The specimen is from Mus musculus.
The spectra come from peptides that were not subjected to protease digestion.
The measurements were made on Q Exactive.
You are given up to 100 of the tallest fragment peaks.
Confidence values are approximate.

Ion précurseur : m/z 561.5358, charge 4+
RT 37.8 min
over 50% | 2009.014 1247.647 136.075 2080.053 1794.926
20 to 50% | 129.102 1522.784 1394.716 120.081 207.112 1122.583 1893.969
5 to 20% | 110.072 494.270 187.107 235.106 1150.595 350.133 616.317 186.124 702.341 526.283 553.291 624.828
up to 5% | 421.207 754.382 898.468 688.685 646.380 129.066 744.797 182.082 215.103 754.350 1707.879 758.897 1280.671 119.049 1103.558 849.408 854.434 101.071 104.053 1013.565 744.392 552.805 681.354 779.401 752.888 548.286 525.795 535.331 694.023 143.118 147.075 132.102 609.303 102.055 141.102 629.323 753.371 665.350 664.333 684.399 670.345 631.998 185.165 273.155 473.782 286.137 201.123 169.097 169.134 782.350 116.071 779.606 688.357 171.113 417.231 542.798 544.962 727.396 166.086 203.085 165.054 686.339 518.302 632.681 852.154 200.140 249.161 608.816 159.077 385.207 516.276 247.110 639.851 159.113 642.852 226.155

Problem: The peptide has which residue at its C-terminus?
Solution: Y, tyrosine.

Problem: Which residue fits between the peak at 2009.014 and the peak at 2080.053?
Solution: The match is alanine (A): gap 71.039, residue mass 71.037.

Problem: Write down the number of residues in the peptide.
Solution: Its length is 20 residues.

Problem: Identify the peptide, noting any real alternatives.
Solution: YADVSGKQFPVTRGQDVGRY
How sure: confident, 99%

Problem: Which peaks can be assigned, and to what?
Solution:
| m/z | ion |
|---|---|
| 101.07 | Q immonium |
| 120.08 | F immonium |
| 136.08 | Y immonium |
| 159.11 | int. VS-CO |
| 169.10 | int. VS-H2O |
| 182.08 | y1 |
| 186.12 | int. GK |
| 187.11 | int. VS |
| 201.12 | int. VT |
| 207.11 | a2 |
| 215.10 | int. DV |
| 235.11 | b2 |
| 273.16 | int. SGK |
| 286.14 | int. ADV |
| 350.13 | b3 |
| 494.27 | y4 |
| 609.30 | y5 |
| 632.00 | y17³⁺ |
| 670.35 | y18³⁺ |
| 694.02 | y19³⁺ |
| 752.89 | y13-H2O²⁺ |
| 753.37 | y13-NH3²⁺ |
| 849.41 | b8 |
| 854.43 | y15²⁺ |
| 1150.60 | y10 |
| 1247.65 | y11 |
| 1394.72 | y12 |
| 1522.78 | y13 |
| 1707.88 | y15 |
| 1794.93 | y16 |
| 1893.97 | y17 |
| 2009.01 | y18 |
| 2080.05 | y19 |

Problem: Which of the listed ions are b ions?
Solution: b2, b3 and b8.

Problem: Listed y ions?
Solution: y1, y4, y5, y10, y11, y12, y13, y15, y16, y17, y18 and y19.